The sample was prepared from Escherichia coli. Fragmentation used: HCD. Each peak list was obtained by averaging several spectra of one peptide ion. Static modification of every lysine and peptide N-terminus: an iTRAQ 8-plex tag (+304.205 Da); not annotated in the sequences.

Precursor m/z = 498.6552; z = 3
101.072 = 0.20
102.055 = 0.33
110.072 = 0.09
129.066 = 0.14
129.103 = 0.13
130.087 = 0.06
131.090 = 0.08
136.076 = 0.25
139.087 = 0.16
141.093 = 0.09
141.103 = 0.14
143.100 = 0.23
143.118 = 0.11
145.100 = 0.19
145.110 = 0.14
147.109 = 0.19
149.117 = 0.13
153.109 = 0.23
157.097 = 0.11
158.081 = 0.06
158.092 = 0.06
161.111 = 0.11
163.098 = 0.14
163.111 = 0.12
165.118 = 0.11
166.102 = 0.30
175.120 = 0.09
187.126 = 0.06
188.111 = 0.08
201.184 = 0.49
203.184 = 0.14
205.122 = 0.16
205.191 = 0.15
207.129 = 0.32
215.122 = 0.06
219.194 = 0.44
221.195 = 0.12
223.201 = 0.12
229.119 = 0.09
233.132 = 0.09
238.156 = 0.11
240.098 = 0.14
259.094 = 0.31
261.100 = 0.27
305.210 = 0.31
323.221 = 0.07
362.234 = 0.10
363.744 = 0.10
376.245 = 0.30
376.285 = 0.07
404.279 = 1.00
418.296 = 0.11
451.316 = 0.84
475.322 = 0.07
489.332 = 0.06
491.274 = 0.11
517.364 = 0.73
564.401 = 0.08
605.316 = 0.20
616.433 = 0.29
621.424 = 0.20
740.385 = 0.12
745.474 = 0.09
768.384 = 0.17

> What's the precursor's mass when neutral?
Using (m/z − 1.00728) × 3, the mass is 1492.944 Da.

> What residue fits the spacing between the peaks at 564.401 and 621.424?
Peak-to-peak difference 57.023; matches glycine (G), residue mass 57.021.

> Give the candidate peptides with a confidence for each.
VIVEQGIK 99%

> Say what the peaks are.
451.316 is y1, 564.401 is y2, 621.424 is y3, 404.279 is b1, 517.364 is b2, 616.433 is b3, 745.474 is b4, 376.285 is a1, 101.072 is imm. Q, 102.055 is imm. E, 305.210 is cleaved tag

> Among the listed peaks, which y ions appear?
y1, y2 and y3.

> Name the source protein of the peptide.
D-alanine--D-alanine ligase A (ddlA, P0A6J8), residues 218 to 225.